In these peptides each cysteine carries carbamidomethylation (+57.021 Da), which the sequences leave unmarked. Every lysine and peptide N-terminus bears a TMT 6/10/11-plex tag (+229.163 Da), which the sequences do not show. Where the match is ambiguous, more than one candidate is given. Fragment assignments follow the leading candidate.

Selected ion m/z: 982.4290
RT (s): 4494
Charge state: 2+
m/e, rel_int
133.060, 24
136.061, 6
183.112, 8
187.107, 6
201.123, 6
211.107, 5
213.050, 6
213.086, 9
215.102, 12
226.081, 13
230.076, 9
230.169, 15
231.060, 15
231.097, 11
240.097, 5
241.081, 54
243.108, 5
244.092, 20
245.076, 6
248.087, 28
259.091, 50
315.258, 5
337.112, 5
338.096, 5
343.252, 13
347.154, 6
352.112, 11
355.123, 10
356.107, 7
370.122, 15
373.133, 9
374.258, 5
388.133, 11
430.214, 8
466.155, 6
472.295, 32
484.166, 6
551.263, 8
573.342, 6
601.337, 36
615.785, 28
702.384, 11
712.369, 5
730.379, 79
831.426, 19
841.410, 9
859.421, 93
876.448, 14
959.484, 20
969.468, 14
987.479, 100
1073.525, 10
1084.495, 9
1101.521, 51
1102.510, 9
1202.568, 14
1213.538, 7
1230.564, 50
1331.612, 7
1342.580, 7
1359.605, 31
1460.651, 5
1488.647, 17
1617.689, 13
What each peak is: y1 133.060 | internal VD-28 187.107 | internal VD 215.102 | internal NE-18 226.081 | y2-18 230.076 | cleaved tag 230.169 | y2-17 231.060 | internal EE-28 231.097 | internal EE-18 241.081 | internal QN 243.108 | internal NE 244.092 | y2 248.087 | internal EE 259.091 | a1 315.258 | b1 343.252 | y3 347.154 | internal NEE-18 355.123 | internal EEE-18 370.122 | internal NEE 373.133 | internal EEE 388.133 | b2 472.295 | a3 573.342 | b3 601.337 | a4 702.384 | b4-18 712.369 | b4 730.379 | a5 831.426 | b5-18 841.410 | b5 859.421 | a6 959.484 | b6-18 969.468 | b6 987.479 | a7 1073.525 | b7-17 1084.495 | b7 1101.521 | a8 1202.568 | b8-17 1213.538 | b8 1230.564 | a9 1331.612 | b9-17 1342.580 | b9 1359.605 | a10 1460.651 | b10 1488.647 | b11 1617.689
Rank 1: LEEEEQNEEEEVDN
Certainty: 99%
Modified residues: only the fixed ones; Precursor mass error: +2.7 ppm; Intensity explained: 86%; Cleavages seen: 13 of 13; Protein match: DNA polymerase epsilon subunit 3 (POLE3, Q9NRF9); Stretches of unproven order: none

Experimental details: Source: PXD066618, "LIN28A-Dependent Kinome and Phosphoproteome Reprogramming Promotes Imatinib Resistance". Species of origin: Homo sapiens. The digesting enzyme was trypsin. Mass spectrometer: Q Exactive Plus. Fragmentation method: HCD.